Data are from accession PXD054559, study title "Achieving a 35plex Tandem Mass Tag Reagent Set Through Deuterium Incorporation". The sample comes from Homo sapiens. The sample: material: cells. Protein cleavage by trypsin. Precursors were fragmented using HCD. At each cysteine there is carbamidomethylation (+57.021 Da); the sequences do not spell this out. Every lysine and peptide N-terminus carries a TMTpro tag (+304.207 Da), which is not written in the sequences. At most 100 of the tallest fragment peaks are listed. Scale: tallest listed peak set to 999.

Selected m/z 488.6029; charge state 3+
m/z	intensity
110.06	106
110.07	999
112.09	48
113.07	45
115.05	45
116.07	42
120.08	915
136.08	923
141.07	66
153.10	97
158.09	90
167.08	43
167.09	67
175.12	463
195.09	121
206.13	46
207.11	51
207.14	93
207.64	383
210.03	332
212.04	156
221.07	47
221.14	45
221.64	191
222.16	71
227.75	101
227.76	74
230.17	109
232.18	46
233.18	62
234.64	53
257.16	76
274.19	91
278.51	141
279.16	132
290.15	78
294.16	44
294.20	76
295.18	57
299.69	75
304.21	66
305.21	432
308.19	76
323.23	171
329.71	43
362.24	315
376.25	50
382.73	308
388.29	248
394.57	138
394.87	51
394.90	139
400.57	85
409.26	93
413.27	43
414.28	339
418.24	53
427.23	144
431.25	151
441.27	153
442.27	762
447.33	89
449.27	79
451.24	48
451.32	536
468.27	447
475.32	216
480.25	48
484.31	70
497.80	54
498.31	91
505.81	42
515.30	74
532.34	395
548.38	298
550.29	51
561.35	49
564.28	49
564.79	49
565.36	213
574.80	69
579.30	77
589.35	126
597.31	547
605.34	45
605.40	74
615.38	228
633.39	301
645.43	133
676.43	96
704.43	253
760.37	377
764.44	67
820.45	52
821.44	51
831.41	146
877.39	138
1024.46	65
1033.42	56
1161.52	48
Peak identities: 110.07 [immonium H]; 136.08 [immonium Y]; 597.31 [y5]; 175.12 [y1]; 468.27 [y4]; 305.21 [tag ion]; 532.34 [b3]; 760.37 [y6]; 362.24 [b1]; 633.39 [b4]; 704.43 [b5]; 615.38 [b4-H2O]; 475.32 [b2]; 831.41 [y7]; 676.43 [a5]; 274.19 [y2]; 158.09 [y1-NH3]; 447.33 [a2]; 290.15 [y5-H2O++]; 579.30 [y5-H2O]; 257.16 [y2-NH3]; 605.40 [a4]; 234.64 [y4++]; 451.24 [y4-NH3]; 112.09 [immonium R-NH3]; 206.13 [y3++]; 294.16 [int(GHV)]
Shortlist: {"GIGTAYEGHVR": "99%"}
PTMs: only the fixed ones
Chemical formula: C58[13C]7H103N17[15N]2O19
Theoretical neutral mass: 1462.7853 Da
Precursor mass error: +1.1 ppm
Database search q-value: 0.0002
Order taken from the database: none